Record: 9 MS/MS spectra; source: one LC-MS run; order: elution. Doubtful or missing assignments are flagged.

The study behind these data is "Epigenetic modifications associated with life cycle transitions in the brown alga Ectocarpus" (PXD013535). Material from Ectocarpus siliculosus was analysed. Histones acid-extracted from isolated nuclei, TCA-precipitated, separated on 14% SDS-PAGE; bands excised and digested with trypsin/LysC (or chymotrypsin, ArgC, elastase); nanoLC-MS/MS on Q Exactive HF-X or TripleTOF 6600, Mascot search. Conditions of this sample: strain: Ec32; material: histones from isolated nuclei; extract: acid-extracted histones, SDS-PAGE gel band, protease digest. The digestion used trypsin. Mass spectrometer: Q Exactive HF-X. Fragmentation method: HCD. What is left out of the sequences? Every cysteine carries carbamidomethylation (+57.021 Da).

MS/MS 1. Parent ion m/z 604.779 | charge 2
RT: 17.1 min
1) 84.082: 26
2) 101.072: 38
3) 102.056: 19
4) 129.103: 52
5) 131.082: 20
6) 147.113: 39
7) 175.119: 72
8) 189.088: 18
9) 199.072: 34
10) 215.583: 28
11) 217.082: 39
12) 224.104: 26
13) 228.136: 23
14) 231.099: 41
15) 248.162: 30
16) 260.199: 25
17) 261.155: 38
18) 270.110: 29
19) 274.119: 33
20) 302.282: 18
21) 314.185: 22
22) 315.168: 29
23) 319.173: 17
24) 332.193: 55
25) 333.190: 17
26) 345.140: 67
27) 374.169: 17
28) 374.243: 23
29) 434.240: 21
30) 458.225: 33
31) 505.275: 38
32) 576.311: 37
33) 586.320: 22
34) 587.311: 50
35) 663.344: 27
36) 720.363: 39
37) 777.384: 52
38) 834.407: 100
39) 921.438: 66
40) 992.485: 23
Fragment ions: [(175.119, "y1"), (333.190, "y3"), (434.240, "y4"), (505.275, "y5"), (576.311, "y6"), (663.344, "y7"), (720.363, "y8"), (777.384, "y9"), (834.407, "y10"), (921.438, "y11"), (992.485, "y12"), (217.082, "b2"), (199.072, "b2-18"), (270.110, "b3-18"), (102.056, "a1"), (189.088, "a2")]
Suggested sequence: ESASGGGSAATGTR [near certain, 99%]
Mods: none
From protein: Metacapase (MCP, D7G0P1)
Measured neutral mass: 1207.543 Da
Stretches of unproven order: E1-S2, G12-T13

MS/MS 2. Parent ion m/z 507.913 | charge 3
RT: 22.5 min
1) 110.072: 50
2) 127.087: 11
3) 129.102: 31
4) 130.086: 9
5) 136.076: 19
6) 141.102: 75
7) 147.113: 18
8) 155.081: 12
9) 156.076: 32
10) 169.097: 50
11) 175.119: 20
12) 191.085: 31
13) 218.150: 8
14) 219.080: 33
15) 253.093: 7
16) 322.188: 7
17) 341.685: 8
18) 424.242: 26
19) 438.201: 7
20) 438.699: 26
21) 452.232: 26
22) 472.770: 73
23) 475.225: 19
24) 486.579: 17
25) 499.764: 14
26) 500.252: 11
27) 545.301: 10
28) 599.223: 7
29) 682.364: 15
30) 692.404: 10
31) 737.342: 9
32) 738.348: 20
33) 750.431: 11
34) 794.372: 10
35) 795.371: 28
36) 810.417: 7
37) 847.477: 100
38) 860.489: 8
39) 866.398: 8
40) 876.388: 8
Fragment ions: [(175.119, "y1"), (545.301, "y4"), (682.364, "y5"), (341.685, "y5^2+"), (810.417, "y6"), (253.093, "b2"), (599.223, "b5"), (486.579, "prec-64^3+"), (110.072, "immonium H")]
Suggested sequence: HDQAM(ox)LQHEQIR [very likely, 90%]
Mods: oxidation on M5
From protein: protein-synthesizing GTPase (EIF2S3, D8LMY1)
Measured neutral mass: 1520.717 Da
Stretches of unproven order: H1-D2, Q3-M5, E9-I11

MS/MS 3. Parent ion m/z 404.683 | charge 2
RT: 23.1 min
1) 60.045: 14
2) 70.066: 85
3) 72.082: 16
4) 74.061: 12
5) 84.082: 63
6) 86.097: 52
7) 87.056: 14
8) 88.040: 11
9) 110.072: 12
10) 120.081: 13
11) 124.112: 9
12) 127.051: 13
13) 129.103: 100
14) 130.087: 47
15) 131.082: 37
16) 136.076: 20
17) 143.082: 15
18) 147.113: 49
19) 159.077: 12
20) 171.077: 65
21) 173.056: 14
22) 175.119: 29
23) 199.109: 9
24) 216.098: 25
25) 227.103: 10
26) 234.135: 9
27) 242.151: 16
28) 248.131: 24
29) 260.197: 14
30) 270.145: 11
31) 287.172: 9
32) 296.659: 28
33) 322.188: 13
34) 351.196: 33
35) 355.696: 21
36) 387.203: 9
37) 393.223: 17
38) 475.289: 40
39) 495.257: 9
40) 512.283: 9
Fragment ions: [(175.119, "y1"), (322.188, "y2"), (393.223, "y3"), (173.056, "b2"), (88.040, "immonium D"), (120.081, "immonium F")]
Suggested sequence: GDDQAFR [very likely, 90%]
Mods: none
From protein: Eukaryotic translation initiation factor 3 subunit L (eIF3l, D7FZE6)
Measured neutral mass: 807.351 Da
Stretches of unproven order: G1-D2, D3-Q4

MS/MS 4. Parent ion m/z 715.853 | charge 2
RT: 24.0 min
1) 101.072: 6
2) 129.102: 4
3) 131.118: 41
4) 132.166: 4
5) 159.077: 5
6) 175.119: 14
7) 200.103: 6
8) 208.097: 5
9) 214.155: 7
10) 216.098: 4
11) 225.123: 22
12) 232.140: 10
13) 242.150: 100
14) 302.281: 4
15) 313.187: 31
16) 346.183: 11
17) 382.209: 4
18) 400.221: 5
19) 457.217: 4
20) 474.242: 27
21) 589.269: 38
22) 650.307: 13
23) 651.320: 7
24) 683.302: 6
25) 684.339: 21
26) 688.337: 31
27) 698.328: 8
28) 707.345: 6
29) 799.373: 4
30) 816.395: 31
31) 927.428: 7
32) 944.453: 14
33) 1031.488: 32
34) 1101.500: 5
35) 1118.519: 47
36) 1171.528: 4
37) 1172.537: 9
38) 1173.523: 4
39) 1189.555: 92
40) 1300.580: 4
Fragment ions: [(175.119, "y1"), (232.140, "y2"), (346.183, "y3"), (474.242, "y4"), (589.269, "y5"), (688.337, "y6"), (816.395, "y7"), (944.453, "y8"), (1031.488, "y9"), (1118.519, "y10"), (1189.555, "y11"), (242.150, "b2"), (313.187, "b3"), (400.221, "b4"), (457.217, "y4-17"), (799.373, "y7-17"), (927.428, "y8-17"), (1101.500, "y10-17"), (1172.537, "y11-17"), (1300.580, "y12-17"), (650.307, "y12-18^2+"), (225.123, "b2-17"), (382.209, "b4-18"), (214.155, "a2"), (707.345, "prec-17^2+"), (159.077, "int(AS)"), (200.103, "int(QA)"), (216.098, "int(SQ)"), (101.072, "immonium Q")]
Suggested sequence: LQASSQQVDQNGR [near certain, 99%]
Mods: none
From protein: Uncharacterized protein (Esi_0011_0194, D8LCS1)
Measured neutral mass: 1429.691 Da
Stretches of unproven order: L1-Q2

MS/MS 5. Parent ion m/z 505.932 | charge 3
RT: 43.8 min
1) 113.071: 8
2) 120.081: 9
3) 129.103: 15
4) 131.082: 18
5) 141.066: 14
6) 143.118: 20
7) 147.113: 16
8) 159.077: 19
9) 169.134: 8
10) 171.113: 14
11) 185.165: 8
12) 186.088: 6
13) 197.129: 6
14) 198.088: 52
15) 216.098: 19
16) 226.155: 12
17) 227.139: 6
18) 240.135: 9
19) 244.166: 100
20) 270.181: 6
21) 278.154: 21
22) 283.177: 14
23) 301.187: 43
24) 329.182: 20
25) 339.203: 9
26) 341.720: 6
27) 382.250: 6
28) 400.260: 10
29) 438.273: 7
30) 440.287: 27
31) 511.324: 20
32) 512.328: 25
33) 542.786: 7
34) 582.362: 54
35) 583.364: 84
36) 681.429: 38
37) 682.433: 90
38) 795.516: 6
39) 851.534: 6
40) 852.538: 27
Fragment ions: [(147.113, "y1"), (542.786, "y10^2+"), (186.088, "b2"), (129.103, "y1-18"), (120.081, "immonium F")]
Suggested sequence: ANFVLGHSEETLAK [toss-up, 60%]
Measured neutral mass: 1514.774 Da
Probable second peptide in the scan: GTGLVAAPVPK (2+), giving b2 159.077, b3 216.098, y2 244.166, b4 329.182, y4 440.287, y5 511.324, y6 582.362, y7 681.429, y9 851.534

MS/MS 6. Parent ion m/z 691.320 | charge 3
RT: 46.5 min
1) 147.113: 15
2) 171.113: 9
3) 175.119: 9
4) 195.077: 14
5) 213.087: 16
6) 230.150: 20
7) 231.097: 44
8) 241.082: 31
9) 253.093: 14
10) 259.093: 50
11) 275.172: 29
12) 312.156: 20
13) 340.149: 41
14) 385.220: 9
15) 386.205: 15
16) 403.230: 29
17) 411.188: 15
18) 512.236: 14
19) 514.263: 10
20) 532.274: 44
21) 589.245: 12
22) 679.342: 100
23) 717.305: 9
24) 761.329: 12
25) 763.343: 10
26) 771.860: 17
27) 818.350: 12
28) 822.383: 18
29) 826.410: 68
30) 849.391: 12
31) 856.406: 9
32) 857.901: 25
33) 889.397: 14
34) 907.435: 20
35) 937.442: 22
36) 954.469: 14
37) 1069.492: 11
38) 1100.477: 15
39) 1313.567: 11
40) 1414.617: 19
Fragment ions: [(147.113, "y1"), (275.172, "y3"), (403.230, "y4"), (532.274, "y5"), (679.342, "y6"), (826.410, "y7"), (954.469, "y8"), (1069.492, "y9"), (1313.567, "y11"), (1414.617, "y12"), (771.860, "y13^2+"), (822.383, "y14^2+"), (857.901, "y15^2+"), (907.435, "y16^2+"), (259.093, "b2"), (385.220, "y4-18"), (386.205, "y4-17"), (514.263, "y5-18"), (937.442, "y8-17"), (763.343, "y13-17^2+"), (849.391, "y15-17^2+"), (241.082, "b2-18"), (340.149, "b3-18"), (411.188, "b4-18"), (512.236, "b5-18"), (856.406, "b8-18"), (1100.477, "b10-18"), (231.097, "a2"), (171.113, "int(VA)"), (230.150, "int(TK)")]
Suggested sequence: EEVATKTDEDQFFEQGAK [near certain, 99%]
Mods: none
From protein: 60S ribosomal protein L6 (Esi_0055_0025, D7G468)
Measured neutral mass: 2070.938 Da
Stretches of unproven order: D8-E9, G16-A17

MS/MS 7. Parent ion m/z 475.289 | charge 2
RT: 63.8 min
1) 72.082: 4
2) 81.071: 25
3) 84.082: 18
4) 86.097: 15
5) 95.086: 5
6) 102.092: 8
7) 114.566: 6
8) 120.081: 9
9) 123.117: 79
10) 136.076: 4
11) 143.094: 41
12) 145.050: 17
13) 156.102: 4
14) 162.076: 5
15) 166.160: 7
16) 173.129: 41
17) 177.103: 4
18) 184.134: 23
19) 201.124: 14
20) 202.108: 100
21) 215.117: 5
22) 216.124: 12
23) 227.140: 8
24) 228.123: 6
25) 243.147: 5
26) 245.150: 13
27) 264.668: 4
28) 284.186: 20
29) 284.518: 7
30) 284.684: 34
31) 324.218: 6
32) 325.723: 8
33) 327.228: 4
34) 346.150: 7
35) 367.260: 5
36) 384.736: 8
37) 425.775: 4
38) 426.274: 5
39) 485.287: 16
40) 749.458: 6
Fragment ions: [(749.458, "y7"), (201.124, "b2"), (173.129, "a2"), (72.082, "immonium V"), (84.082, "immonium K-17"), (86.097, "immonium L/I"), (120.081, "immonium F")]
Suggested sequence: SLAFLTAVK [toss-up, 45%]
Measured neutral mass: 948.563 Da

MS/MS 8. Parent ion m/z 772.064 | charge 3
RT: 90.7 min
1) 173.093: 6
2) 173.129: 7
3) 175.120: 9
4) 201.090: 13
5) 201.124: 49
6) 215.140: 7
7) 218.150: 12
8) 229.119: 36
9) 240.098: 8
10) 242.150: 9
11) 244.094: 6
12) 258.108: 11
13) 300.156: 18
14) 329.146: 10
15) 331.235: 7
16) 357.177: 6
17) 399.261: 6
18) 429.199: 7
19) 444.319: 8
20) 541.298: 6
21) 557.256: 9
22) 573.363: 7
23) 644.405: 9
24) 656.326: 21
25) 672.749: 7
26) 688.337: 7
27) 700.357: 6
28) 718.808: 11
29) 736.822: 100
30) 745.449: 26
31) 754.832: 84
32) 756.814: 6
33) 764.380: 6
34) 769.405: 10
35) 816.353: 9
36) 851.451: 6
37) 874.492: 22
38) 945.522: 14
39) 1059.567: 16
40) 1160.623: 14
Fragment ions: [(218.150, "y2"), (331.235, "y3"), (444.319, "y4"), (573.363, "y5"), (644.405, "y6"), (745.449, "y7"), (874.492, "y8"), (945.522, "y9"), (1059.567, "y10"), (1160.623, "y11"), (229.119, "b2"), (300.156, "b3"), (429.199, "b4"), (557.256, "b5"), (656.326, "b6"), (769.405, "b7"), (700.357, "y13-18^2+"), (764.380, "y14-18^2+"), (201.124, "a2"), (173.093, "int(TA)"), (201.090, "int(AE)"), (240.098, "int(EQ-18)"), (242.150, "int(LQ)"), (258.108, "int(EQ)"), (329.146, "int(AEQ)"), (357.177, "int(EQV)")]
Suggested sequence: DLAEQVLQQETNAETAELLAK [near certain, 99%]
Mods: none
From protein: Uncharacterized protein (Esi_0027_0136, D7FUG1)
Measured neutral mass: 2313.170 Da
Stretches of unproven order: D1-L2, Q8-E10, A20-K21

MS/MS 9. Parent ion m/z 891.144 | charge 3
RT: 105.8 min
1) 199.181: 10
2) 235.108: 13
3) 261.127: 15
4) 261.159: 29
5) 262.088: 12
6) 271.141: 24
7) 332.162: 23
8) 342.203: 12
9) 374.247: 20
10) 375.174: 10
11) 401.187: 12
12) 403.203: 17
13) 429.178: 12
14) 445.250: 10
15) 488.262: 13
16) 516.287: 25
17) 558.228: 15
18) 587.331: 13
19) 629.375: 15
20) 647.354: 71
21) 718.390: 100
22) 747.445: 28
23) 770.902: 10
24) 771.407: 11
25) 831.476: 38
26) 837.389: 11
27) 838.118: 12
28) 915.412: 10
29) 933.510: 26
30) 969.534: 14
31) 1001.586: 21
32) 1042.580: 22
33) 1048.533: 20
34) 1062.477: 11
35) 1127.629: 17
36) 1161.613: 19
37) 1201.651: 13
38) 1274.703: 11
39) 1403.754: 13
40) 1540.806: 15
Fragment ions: [(261.159, "y2"), (747.445, "y6"), (933.510, "y8"), (1048.533, "y9"), (1161.613, "y10"), (1274.703, "y11"), (1403.754, "y12"), (1540.806, "y13"), (770.902, "y13^2+"), (1042.580, "y18^2+"), (1127.629, "y20^2+"), (271.141, "b3"), (342.203, "int(ILD)"), (771.407, "y13^2+ M+1")]
Suggested sequence: AAQM(ox)GIFALVIHEILDGEPYIINK [very likely, 90%]
Mods: oxidation on M4
From protein: Chlorophyll binding protein (LHC, D7FKU4)
Measured neutral mass: 2670.410 Da
Stretches of unproven order: A1-Q3, G5-I6, F7-I11, G17-E18, P19-I22, N23-K24